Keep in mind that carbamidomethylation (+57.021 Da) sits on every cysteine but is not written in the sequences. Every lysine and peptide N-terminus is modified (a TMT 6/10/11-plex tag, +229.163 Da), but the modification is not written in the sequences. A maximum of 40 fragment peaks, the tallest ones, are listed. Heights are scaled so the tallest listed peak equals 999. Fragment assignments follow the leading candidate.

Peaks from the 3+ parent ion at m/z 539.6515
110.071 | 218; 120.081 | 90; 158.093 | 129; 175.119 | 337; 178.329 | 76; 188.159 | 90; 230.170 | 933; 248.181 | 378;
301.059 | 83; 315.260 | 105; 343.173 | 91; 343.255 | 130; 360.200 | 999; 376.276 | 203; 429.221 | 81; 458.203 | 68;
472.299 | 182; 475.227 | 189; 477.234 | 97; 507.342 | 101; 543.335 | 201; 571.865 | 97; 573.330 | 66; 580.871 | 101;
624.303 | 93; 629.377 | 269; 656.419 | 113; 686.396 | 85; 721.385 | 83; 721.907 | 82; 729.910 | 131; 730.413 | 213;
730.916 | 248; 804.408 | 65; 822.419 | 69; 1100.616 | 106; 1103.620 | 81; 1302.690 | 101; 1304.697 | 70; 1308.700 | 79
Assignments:
y1-NH3: 158.09
y1: 175.12
tag ion: 230.17
a1: 315.26
y4-NH3: 343.17
b1: 343.26
y4: 360.20
y5-NH3: 458.20
b2: 472.30
y5: 475.23
b5++: 507.34
b3: 543.34
b6++: 571.87
y9++: 573.33
b7++: 629.38
b4: 656.42
b9++: 686.40
Top candidate: LEALKEN[+0.9840]GGAR
Confidence: 0.99
Formula: C64[13C]8H123N17[15N]2O22; Monoisotopic mass: 1615.9299 Da; Error: +1.7 ppm; Bonds covered: 9 of 10; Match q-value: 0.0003; Protein: Apolipoprotein A-I (APOA1, P02647); Residues: 202-212; Order taken from the database: none

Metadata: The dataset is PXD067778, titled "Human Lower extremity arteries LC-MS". The specimen is from Homo sapiens. The sample: material: lower extremity artery. The peptides result from digestion with trypsin. Data were collected with HCD fragmentation on TripleTOF 5600.